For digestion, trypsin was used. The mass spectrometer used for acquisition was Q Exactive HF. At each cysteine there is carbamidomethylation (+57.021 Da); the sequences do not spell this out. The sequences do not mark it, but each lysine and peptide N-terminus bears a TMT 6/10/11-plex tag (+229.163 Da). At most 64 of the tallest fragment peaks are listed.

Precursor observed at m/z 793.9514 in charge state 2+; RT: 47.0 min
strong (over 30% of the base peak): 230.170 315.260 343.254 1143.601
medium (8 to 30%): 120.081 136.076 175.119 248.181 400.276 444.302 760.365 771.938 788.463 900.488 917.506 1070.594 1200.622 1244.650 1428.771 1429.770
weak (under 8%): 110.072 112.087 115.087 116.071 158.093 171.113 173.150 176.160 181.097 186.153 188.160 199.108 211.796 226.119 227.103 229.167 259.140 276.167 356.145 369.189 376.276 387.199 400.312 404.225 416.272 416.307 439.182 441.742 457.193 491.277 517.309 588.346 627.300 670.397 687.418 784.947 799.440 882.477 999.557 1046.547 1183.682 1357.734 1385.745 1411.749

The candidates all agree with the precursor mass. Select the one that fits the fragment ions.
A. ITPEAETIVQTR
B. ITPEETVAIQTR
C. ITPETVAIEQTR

Option B. b and y ions with a match: 11 for A, 19 for B and 11 for C.

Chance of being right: 0.99
Fragment ions:
- 175.119: y1
- 276.167: y2
- 404.225: y3
- 517.309: y4
- 588.346: y5
- 687.418: y6
- 788.463: y7
- 917.506: y8
- 1046.547: y9
- 1143.601: y10
- 1244.650: y11
- 343.254: b1
- 444.302: b2
- 670.397: b4
- 799.440: b5
- 900.488: b6
- 999.557: b7
- 1070.594: b8
- 1183.682: b9
- 158.093: y1-NH3
- 259.140: y2-NH3
- 387.199: y3-NH3
- 882.477: b6-H2O
- 315.260: a1
- 416.307: a2
- 784.947: precursor-H2O 2+
- 171.113: int. VA
- 181.097: int. TP-H2O
- 199.108: int. TP
- 227.103: int. PE
- 356.145: int. PEE
- 457.193: int. TPEE
- 627.300: int. PEETVA
- 112.087: R-NH3 immonium
- 230.170: cleaved tag